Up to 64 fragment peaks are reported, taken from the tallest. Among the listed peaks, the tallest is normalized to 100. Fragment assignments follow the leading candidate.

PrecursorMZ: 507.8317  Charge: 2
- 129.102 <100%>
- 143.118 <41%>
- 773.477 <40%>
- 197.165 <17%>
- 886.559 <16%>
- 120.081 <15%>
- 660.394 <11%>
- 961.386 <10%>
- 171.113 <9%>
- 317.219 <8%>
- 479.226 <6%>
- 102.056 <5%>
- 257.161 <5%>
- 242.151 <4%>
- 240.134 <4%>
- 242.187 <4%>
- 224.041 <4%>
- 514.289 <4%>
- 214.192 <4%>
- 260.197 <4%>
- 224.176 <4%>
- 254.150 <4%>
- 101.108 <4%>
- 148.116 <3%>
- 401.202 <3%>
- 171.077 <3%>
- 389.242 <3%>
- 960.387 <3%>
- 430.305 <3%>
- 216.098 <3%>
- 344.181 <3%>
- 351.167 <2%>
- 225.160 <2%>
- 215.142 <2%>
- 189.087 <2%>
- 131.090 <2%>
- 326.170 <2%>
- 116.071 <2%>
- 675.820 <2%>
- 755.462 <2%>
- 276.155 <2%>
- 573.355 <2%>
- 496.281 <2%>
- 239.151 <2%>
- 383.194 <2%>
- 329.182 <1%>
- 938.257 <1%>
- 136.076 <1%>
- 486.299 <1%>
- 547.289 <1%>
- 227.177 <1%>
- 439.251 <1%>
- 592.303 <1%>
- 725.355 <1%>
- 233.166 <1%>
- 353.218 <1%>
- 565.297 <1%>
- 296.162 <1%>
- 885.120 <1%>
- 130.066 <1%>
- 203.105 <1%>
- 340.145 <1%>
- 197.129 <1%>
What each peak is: [(129.102, "y1-H2O"), (773.477, "y7"), (886.559, "y8"), (660.394, "y6"), (317.219, "y3"), (242.187, "b2"), (214.192, "a2"), (260.197, "y2"), (224.176, "b2-H2O"), (101.108, "a1"), (401.202, "SE(me)LG internal"), (430.305, "y4"), (344.181, "LSE(me) internal"), (225.160, "b2-NH3"), (326.170, "LSE(me)-H2O internal"), (755.462, "b7"), (573.355, "y5")]
Proposed sequence: KILSE(me)LGIK
Conf.: 90%
Competing matches: -
Modified residues: methylation on E5 | Elemental formula: C47H87N11O13 | Calculated mass: 1013.6485 Da | Mass error: +0.4 ppm | Explained intensity: 53% | Source protein: Chorismate synthase (aroC, P31104) | Residues: 150-158 | Taxon: Bacillus subtilis | Precursor neutral mass: 1013.649 Da | Order not fixed by the main ion series: I8-K9

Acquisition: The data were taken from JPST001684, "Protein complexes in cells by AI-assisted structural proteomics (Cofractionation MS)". Sample from Bacillus subtilis subsp. subtilis str. 168. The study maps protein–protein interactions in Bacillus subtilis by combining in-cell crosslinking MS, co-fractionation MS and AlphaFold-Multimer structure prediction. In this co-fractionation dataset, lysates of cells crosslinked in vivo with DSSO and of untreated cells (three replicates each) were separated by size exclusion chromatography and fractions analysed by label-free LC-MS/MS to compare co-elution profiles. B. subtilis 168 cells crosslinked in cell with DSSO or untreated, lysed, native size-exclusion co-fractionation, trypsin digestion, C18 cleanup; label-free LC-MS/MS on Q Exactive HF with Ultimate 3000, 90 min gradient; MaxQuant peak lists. Conditions of this sample: strain: 168. Proteolytic enzyme: trypsin.